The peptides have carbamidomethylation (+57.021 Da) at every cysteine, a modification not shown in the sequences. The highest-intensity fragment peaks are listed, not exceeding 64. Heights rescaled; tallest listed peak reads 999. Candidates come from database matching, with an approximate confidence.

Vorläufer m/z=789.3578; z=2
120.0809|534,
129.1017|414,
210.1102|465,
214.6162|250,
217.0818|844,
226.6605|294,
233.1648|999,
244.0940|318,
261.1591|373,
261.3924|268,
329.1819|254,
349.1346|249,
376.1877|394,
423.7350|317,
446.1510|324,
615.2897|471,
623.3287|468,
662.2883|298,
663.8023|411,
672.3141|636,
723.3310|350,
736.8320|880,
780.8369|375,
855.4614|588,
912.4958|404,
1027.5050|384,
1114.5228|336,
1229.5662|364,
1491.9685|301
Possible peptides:
1) LFDKHTLGDSDNES, 0.99
Error: +0.3 ppm
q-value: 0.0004
From protein: Ferritin heavy chain (FTH1, P02794)
Protein positions: 170-183
Protein's organism: Homo sapiens
Measured neutral mass: 1576.701 Da
Ion assignments:
120.0809|534 [Imm-F],
129.1017|414 [?],
210.1102|465 [?],
214.6162|250 [?],
217.0818|844 [y2-H2O],
226.6605|294 [?],
233.1648|999 [a2],
244.0940|318 [int(NE)],
261.1591|373 [b2],
261.3924|268 [?],
329.1819|254 [?],
349.1346|249 [y3],
376.1877|394 [b3],
423.7350|317 [?],
446.1510|324 [y4-H2O],
615.2897|471 [b11^2+],
623.3287|468 [b5-H2O],
662.2883|298 [?],
663.8023|411 [b12-NH3^2+],
672.3141|636 [b12^2+],
723.3310|350 [?],
736.8320|880 [b13^2+],
780.8369|375 [parent-NH3^2+],
855.4614|588 [b7],
912.4958|404 [b8],
1027.5050|384 [b9],
1114.5228|336 [?],
1229.5662|364 [b11],
1491.9685|301 [?]

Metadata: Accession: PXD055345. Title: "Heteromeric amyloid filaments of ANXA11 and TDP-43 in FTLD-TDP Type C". Material from Homo sapiens was analysed. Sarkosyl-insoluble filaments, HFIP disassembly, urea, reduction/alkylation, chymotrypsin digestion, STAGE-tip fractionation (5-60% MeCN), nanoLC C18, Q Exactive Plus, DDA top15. Experimental condition: material: prefrontal cortex, sarkosyl-insoluble filament extract; clinical group: FTLD-TDP type C; extract: sarkosyl-insoluble, chymotrypsin digest; fraction: 5. Proteolysis was carried out with chymotrypsin. Which instrument and fragmentation? Q Exactive Plus and HCD.